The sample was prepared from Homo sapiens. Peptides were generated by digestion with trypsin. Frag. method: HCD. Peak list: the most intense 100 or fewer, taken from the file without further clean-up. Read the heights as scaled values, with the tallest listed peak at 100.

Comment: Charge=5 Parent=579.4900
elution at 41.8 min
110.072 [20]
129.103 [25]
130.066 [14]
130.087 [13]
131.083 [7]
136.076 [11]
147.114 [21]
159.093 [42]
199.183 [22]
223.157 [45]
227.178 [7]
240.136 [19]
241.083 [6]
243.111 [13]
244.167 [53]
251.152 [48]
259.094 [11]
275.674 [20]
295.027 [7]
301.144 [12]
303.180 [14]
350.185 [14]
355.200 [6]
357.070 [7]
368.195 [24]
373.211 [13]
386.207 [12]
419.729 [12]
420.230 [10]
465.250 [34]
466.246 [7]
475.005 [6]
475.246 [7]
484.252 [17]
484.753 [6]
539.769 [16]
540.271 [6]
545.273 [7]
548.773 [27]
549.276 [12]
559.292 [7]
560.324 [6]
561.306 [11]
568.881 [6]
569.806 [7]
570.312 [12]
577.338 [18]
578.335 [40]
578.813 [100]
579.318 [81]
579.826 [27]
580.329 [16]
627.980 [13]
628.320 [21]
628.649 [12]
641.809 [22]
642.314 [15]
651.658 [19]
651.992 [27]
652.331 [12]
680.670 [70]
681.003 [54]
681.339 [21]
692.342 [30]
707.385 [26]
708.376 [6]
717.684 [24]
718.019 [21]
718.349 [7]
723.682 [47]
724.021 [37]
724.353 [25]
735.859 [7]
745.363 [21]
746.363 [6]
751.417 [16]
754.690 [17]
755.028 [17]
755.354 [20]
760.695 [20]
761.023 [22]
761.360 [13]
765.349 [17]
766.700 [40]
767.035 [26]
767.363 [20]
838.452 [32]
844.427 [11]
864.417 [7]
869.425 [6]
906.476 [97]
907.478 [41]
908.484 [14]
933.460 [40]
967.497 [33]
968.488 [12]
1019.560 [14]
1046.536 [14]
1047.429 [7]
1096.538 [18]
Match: EKQPLEESASRAPSTWEESGLRYDK
Conf.: 99%
PTMs: none; Molecular formula: C124H193N35O45; Calculated monoisotopic mass: 2892.3890 Da; Precursor mass error: +8.5 ppm; Bonds covered: 15 of 24; From protein: rRNA methyltransferase 3, mitochondrial (MRM3, Q9HC36); Organism: Homo sapiens
Fragment assignments:
y1-H2O+: 129.103
y1-NH3+: 130.087
imm(Y): 136.076
y1+: 147.114
imm(W): 159.093
b2-H2O+: 240.136
internal EE-H2O: 241.083
internal EE: 259.094
b3-H2O+: 368.195
b3+: 386.207
y7++: 419.729
y7++ M+1: 420.230
b4-H2O+: 465.250
b13+++: 475.246
y8++: 484.252
y8++ M+1: 484.753
y9-H2O++: 539.769
y9-H2O++ M+1: 540.271
y9++: 548.773
y9++ M+1: 549.276
y16+++: 627.980
b11++: 628.320
y10++: 641.809
y10++ M+1: 642.314
y17+++: 651.658
y17+++ M+1: 651.992
y17+++ M+2: 652.331
y18+++: 680.670
y18+++ M+1: 681.003
y18+++ M+2: 681.339
y11++: 692.342
b6-H2O+: 707.385
y19+++: 723.682
y19+++ M+1: 724.021
y19+++ M+2: 724.353
y12++: 735.859
y6+: 751.417
y20+++: 766.700
y20+++ M+1: 767.035
y20+++ M+2: 767.363
y7+: 838.452
y8+: 967.497
y17-NH3++: 968.488
y9+: 1096.538